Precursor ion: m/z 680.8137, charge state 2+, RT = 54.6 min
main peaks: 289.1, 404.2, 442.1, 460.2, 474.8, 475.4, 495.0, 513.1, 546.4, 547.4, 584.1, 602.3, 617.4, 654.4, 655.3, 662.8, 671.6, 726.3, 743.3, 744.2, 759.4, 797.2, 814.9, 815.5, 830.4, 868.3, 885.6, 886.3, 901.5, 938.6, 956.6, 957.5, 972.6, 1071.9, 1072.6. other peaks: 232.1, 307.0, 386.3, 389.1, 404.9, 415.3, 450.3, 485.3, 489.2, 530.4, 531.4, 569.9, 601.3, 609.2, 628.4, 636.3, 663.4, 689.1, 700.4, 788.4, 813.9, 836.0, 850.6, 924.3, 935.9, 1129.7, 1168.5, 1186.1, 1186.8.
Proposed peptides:
1. EGSDAAAAAAAADGGR: 0.90
Mods: none
Monoisotopic mass: 1359.6015 Da
Error: +8.3 ppm
Bonds covered: 10 of 15
From protein: Major ampullate spidroin 3B variant 1 (MaSp3B1, A0A8X6WL15)
Species: Trichonephila clavipes
Order taken from the database: E1-D4, G15-R16
Fragment annotation:
232.1  y2
289.1  y3
386.3  y4-18
389.1  b4
404.2  y4
442.1  b5-18
460.2  b5
475.4  y5
513.1  b6-18
531.4  b6
546.4  y6
547.4  y6 M+1
584.1  b7-18
602.3  b7
617.4  y7
655.3  b8-18
671.6  precursor-18(2+)
726.3  b9-18
744.2  b9
759.4  y9
815.5  b10
830.4  y10
868.3  b11-18
886.3  b11
901.5  y11
957.5  b12
972.6  y12
1072.6  b13
1129.7  b14
1168.5  b15-18

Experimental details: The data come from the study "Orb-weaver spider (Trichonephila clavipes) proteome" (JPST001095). The sample originates from Trichonephila clavipes. Sample conditions: material: dragline silk. The digest was prepared with trypsin. The measurements were made on LTQ Orbitrap. Fragments were measured at unit resolution, so match them within 0.5 m/z.